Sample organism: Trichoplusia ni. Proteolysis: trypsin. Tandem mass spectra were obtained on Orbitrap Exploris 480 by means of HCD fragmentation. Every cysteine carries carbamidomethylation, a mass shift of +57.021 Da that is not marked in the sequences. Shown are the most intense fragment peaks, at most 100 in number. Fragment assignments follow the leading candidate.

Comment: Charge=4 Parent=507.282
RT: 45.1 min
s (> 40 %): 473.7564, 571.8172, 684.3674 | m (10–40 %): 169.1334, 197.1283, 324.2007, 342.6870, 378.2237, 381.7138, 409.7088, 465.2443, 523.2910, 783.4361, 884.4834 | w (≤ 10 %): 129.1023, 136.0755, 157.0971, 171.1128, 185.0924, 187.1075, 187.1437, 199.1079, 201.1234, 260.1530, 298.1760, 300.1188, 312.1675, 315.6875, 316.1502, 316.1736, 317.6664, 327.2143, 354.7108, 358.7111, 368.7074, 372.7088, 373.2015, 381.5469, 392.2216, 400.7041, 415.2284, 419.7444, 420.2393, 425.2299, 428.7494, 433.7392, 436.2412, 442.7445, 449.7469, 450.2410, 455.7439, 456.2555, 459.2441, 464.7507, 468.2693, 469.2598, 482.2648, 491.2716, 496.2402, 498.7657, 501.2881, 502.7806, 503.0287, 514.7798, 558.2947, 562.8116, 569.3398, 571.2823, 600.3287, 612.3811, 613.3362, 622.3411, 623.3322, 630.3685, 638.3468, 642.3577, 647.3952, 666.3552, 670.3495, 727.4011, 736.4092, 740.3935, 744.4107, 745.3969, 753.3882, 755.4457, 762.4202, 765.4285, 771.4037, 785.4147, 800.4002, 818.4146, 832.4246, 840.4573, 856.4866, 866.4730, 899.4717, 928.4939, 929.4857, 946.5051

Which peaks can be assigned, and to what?
y(5) at 647.40; y(5)^2+ at 324.20; y(6) +D at 762.42; y(6)^2+ at 381.71; y(7)^2+ +S at 425.23; y(8) +P at 946.51; y(8)^2+ at 473.76; y(8)^3+ at 316.17; y(9)^2+ +V at 523.29; y(10)^2+ +P at 571.82; y(10)^3+ at 381.55; y(11)^2+ +T at 622.34; y(11)^3+ at 415.23; y(16)^2+ at 928.49; y(17)^3+ +G at 638.35; b(2) +IG at 171.11; b(3) +R at 327.21; b(5) +IE at 569.34; b(6) +D at 684.37; b(6)^2+ at 342.69; b(7) +V at 783.44; b(7)^2+ at 392.22; b(8) +T at 884.48; b(8)^2+ at 442.74; b(9)^2+ +P at 491.27; y(1)-H2O at 129.10; y(5)-NH3 at 630.37; y(5)-NH3^2+ at 315.69; y(6)-H2O at 744.41; y(6)-NH3 at 745.40; y(6)-H2O^2+ at 372.71; y(6)-NH3^2+ at 373.20; y(7)-NH3 at 832.42; y(8)-NH3 at 929.49; y(8)-H2O^2+ at 464.75; y(8)-NH3^2+ at 465.24; y(9)-NH3^2+ at 514.78; y(10)-H2O^2+ at 562.81; y(11)-H2O^2+ at 613.34; b(6)-H2O at 666.36; b(7)-H2O at 765.43; b(8)-H2O at 866.47; b(8)-H2O^2+ at 433.74; b(9)-H2O^2+ at 482.26; a(7) at 755.45; a(8) at 856.49; precursor-H2O^4+ at 502.78; precursor-NH3^4+ at 503.03; internal-PS-CO at 157.10; internal-PV-CO at 169.13; internal-PS at 185.09; internal-PV at 197.13; internal-TP at 199.11; internal-VT at 201.12; internal-VTP at 298.18; internal-PSD at 300.12; internal-DVT at 316.15; internal-GRIE at 456.26; internal-PVPSD at 496.24; internal-STRR at 501.29

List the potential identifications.
IGRIEDVTPVPSDSTRRK
Confidence: confident, 99%

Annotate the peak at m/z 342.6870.
Peak at m/z 342.6870, assigned b(6)^2+: the first 6 residues (IGRIED), charge 2+.

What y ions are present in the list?
y5, y6, y7, y8, y9, y10, y11, y16 and y17.

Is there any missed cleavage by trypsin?
3 missed, following R3, R16 and R17.